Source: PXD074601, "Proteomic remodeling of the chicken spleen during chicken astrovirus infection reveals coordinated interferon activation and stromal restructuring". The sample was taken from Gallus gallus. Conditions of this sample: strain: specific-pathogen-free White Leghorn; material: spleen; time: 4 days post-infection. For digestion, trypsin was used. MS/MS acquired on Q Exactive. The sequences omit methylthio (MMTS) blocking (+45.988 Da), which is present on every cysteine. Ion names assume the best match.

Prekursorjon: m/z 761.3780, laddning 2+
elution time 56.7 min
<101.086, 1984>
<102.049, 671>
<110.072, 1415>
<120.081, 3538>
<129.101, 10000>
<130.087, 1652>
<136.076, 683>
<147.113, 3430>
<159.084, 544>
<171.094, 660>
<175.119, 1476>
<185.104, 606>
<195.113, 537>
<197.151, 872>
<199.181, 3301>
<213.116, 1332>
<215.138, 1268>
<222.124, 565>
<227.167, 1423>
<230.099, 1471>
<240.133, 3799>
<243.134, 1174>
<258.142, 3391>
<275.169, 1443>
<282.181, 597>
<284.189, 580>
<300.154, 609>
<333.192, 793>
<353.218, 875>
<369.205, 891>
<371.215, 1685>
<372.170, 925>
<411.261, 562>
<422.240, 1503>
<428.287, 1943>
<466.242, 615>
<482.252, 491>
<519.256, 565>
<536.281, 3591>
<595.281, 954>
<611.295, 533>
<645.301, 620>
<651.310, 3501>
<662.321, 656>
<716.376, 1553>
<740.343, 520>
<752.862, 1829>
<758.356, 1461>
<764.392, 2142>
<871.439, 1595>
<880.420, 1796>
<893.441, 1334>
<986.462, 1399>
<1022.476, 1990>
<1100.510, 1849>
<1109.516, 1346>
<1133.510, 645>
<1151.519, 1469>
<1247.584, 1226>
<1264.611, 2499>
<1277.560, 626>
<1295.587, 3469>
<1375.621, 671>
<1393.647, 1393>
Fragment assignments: immonium F at 120.081 | y1-H2O at 129.101 | y1-NH3 at 130.087 | y1 at 147.113 | int. EL-CO at 215.138 | b2-H2O at 240.133 | int. EL at 243.134 | b2 at 258.142 | y2 at 275.169 | b3-H2O at 353.218 | y3 at 422.240 | y4-NH3 at 519.256 | y4 at 536.281 | b5-H2O at 611.295 | y5 at 651.310 | b6-H2O at 740.343 | precursor-NH3^2 at 752.862 | b6 at 758.356 | y6 at 764.392 | b7 at 871.439 | y7 at 893.441 | b8 at 986.462 | y8 at 1022.476 | b9 at 1100.510 | y9-H2O at 1133.510 | y9 at 1151.519 | b10 at 1247.584 | y10 at 1264.611 | b11 at 1375.621 | y11 at 1393.647
Candidates:
1. KELEEELN[Deamidated]NFQK	99%
Mods: deamidation on N8; Calculated mass: 1520.7359 Da; Mass error: +3.7 ppm; Explained intensity: 62%; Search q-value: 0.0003; Protein: Septin 11 (SEPTIN11, A0A8V0XBE4); Protein's organism: Gallus gallus